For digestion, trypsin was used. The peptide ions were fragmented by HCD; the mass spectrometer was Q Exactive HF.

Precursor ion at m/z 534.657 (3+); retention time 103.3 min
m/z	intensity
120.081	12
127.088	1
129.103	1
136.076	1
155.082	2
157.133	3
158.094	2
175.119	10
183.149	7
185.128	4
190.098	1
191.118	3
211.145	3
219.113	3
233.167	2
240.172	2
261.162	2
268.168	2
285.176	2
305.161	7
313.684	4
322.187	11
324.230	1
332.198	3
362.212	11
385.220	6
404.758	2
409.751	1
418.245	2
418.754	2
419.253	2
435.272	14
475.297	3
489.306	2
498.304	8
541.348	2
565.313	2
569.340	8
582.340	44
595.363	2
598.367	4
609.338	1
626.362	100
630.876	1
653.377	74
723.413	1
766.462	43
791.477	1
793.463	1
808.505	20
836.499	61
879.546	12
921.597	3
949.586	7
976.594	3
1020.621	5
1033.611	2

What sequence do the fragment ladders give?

Neutral precursor mass: 1600.949 Da, from m/z 534.657 at charge 3+.

Reading the y ions from the C-terminus, with water plus a proton (19.018) as the start:
y1 175.119: +156.101 = R
y2 322.187: +147.068 = F
y3 435.272: +113.085 = L/I
y4 582.340: +147.068 = F
y5 653.377: +71.037 = A
y6 766.462: +113.085 = L/I
y7 879.546: +113.084 = L/I
y8 976.594: +97.048 = P
y9 1033.611: +57.017 = G
Subtracting the last y ion from MH+: 568.35 = a stretch of undetermined residues

b ladder, starting at 1.007 for a proton, read from the N-terminus:
b(n) 385.220: +384.213 = a stretch of undetermined residues
b(n) 498.304: +113.084 = L/I
b(n) 569.340: +71.036 = A
b(n) 626.362: +57.022 = G
b(n) 723.413: +97.051 = P
b(n) 836.499: +113.086 = L/I
b(n) 949.586: +113.087 = L/I
b(n) 1020.621: +71.035 = A

Reading, N- to C-terminus: [gap 384.213]LAGPLLAFLFR (unresolved stretches are given as masses). Mass does not tell L from I, so L stands for either.

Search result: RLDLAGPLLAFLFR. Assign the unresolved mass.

RLD weighs 384.212, for the gap of 384.213.
Total: 1600.945 Da calculated, 1600.949 Da from the precursor.

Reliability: high
Fragment assignments: 120.081 (imm. F) | 127.088 (b2-NH3²⁺) | 155.082 (internal-GP) | 157.133 (internal-LA-CO) | 158.094 (y1-NH3) | 175.119 (y1) | 183.149 (internal-PL-CO) | 185.128 (internal-LA) | 191.118 (internal-AF-CO) | 211.145 (internal-PL) | 219.113 (internal-AF) | 233.167 (internal-FL-CO) | 261.162 (internal-FL) | 268.168 (internal-GPL) | 285.176 (b5²⁺) | 305.161 (y2-NH3) | 313.684 (b6²⁺) | 322.187 (y2) | 324.230 (internal-PLL) | 332.198 (internal-LAF) | 362.212 (b7²⁺) | 385.220 (b3) | 409.751 (b8-H2O²⁺) | 418.245 (y3-NH3) | 418.754 (b8²⁺) | 435.272 (y3) | 475.297 (b9²⁺) | 498.304 (b4) | 541.348 (a5) | 565.313 (y4-NH3) | 569.340 (b5) | 582.340 (y4) | 598.367 (a6) | 609.338 (b6-NH3) | 626.362 (b6) | 653.377 (y5) | 723.413 (b7) | 766.462 (y6) | 808.505 (a8) | 836.499 (b8) | 879.546 (y7) | 949.586 (b9) | 976.594 (y8) | 1020.621 (b10) | 1033.611 (y9)